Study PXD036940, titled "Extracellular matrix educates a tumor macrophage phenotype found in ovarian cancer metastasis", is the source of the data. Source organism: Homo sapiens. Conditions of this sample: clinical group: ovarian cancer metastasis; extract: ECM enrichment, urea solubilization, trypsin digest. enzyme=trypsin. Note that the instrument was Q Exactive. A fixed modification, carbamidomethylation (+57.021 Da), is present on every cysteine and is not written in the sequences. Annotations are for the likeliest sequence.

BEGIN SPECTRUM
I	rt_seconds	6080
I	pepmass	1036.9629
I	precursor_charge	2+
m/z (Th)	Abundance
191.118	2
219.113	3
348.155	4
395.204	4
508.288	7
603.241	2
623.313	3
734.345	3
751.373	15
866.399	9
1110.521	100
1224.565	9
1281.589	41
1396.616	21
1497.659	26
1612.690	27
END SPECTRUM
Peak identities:
  395.204 y3 +YGR
  508.288 y4 +I
  623.313 y5 +D
  751.373 y6 +Q
  866.399 y7 +D
  1110.521 y9 +PF
  1224.565 y10 +N
  1281.589 y11 +G
  1396.616 y12 +D
  1497.659 y13 +T
  1612.690 y14 +D
  219.113 b2 +AF
  348.155 b3 +E
  734.345 y6-17
  191.118 a2
  603.241 internal PFDQD
Candidates, best first:
#1 AFELDTDGNPFDQDIYGR (confidence 99%)
Modified residues: none
Share of listed intensity explained: 100%
Cleavages seen: 13 of 17
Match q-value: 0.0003
Protein: Serpin H1 (SERPINH1, P50454)
Taxon: Homo sapiens
Peptide ends: one end was not made by the enzyme